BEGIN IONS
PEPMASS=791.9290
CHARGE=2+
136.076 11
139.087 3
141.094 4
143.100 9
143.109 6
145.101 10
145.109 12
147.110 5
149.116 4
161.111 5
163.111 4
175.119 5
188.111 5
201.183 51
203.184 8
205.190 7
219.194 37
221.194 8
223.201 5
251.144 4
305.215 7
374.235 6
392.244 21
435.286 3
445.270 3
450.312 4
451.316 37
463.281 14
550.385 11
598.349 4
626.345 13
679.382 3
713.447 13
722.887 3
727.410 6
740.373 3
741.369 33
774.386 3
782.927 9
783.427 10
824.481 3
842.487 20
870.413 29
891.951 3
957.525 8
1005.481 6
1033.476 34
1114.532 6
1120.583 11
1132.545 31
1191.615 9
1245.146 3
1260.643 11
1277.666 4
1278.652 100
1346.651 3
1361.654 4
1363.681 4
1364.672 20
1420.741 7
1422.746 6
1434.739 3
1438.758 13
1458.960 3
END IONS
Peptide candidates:
  (itraq8)-SAYDEYVK(itraq8) (confidence 0.99)
PTMs: an iTRAQ 8-plex tag on the N-terminus and an iTRAQ 8-plex tag on K8 | Chemical formula: C58[13C]14H111N15[15N]2O22 | Mass error: -4.1 ppm | Share of listed intensity explained: 46% | Backbone bonds with an ion: 7 of 7 | Observed mass: 1581.843 Da
Assigned peaks:
imm Y: 136.08
intact tag: 305.22
b1: 392.24
a2: 435.29
b2-H2O: 445.27
y1: 451.32
b2: 463.28
y2: 550.39
a3: 598.35
b3: 626.35
y3: 713.45
b4: 741.37
parent-H2O++: 782.93
parent-H2O++ isotope: 783.43
y4-H2O: 824.48
y4: 842.49
b5: 870.41
y5: 957.53
a6: 1005.48
b6: 1033.48
b7-H2O: 1114.53
y6: 1120.58
b7: 1132.55
y7: 1191.62

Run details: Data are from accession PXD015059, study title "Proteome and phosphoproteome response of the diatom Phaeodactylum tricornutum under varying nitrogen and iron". Derived from Phaeodactylum tricornutum. Sample conditions: material: cells; fraction: fraction 4. The instrument in this experiment was LTQ Orbitrap Velos.